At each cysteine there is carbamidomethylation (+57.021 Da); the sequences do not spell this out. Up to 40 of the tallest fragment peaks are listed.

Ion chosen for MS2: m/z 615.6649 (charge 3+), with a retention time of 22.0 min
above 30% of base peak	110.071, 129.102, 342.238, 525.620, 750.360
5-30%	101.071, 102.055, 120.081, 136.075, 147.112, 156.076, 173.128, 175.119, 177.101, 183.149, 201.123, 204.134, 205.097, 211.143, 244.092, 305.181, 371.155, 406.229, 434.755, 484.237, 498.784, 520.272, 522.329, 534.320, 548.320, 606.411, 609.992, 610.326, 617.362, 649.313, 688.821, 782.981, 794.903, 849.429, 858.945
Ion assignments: 147.112 is y1, 204.134 is y2, 305.181 is y3, 406.229 is y4, 520.272 is y5, 649.313 is y6, 750.360 is y7, 849.429 is y8, 688.821 is y12^2, 794.903 is y14^2, 858.945 is y15^2, 129.102 is b2^2, 606.411 is b5, 434.755 is b7^2, 498.784 is b8^2, 548.320 is b9^2, 609.992 is p-17^3, 173.128 is internal-VT-28, 201.123 is internal-VT, 244.092 is internal-DQ, 101.071 is immonium Q, 102.055 is immonium E, 110.071 is immonium H, 120.081 is immonium F, 610.326 is p-17^3+i
Proposed sequence: KKVLHFDQVTENTTGK
Chance of being right: 99%
Next best: none close
Modifications: none
Precursor mass error: -3.4 ppm
Matched intensity: 68%
Backbone bonds with an ion: 13 of 15
Protein: Serpin B3 (SERPINB3, P29508)

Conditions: Taxonomy: Homo sapiens. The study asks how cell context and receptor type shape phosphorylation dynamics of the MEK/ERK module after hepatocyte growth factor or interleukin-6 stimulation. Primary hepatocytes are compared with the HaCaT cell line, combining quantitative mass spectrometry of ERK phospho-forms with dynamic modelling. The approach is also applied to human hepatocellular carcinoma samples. Targeted quantitative mass spectrometry of ERK phospho-forms (unphosphorylated, mono- and doubly phosphorylated peptides) on a Q Exactive. The peptide ions were fragmented by HCD.